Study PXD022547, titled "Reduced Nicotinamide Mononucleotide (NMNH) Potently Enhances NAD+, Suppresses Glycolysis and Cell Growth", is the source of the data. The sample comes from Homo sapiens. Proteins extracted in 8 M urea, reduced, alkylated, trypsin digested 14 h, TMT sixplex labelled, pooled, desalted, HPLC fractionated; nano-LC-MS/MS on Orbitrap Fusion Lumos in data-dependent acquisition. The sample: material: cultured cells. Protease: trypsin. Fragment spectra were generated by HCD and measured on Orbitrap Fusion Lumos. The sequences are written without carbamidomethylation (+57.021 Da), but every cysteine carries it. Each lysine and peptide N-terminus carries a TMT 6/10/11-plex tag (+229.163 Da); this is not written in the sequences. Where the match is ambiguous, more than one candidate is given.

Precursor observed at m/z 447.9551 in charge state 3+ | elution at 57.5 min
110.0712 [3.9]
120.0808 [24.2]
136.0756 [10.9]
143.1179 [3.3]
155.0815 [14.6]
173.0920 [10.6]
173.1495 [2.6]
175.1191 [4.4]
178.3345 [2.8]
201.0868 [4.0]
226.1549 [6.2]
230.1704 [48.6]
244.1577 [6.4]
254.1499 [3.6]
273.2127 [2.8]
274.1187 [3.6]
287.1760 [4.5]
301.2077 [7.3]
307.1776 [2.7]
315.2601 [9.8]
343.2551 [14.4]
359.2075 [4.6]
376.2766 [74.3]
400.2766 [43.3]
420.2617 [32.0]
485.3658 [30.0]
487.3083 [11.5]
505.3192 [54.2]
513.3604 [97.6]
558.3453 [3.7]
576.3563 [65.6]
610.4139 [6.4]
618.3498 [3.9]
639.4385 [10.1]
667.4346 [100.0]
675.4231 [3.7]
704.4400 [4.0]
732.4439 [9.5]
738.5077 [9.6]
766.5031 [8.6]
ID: IGLPGVAEK
Estimated probability: 99%
Calculated monoisotopic mass: 1340.8433 Da
Error: +0.1 ppm
Bonds covered: 8 of 8
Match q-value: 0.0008
Protein: Exosome complex component RRP46 (EXOSC5, Q9NQT4)
Position in protein: 84-92
Fragment annotation:
  155.08 int. PG
  173.09 int. AE-CO
  201.09 int. AE
  230.17 tag ion
  244.16 y2-H2O(2+)
  254.15 int. PGV
  315.26 a1
  343.26 b1
  376.28 y1
  400.28 b2
  485.37 a3
  487.31 y2-H2O
  505.32 y2
  513.36 b3
  558.35 y3-H2O
  576.36 y3
  610.41 b4
  639.44 a5
  667.43 b5
  675.42 y4
  732.44 y5
  738.51 a6
  766.50 b6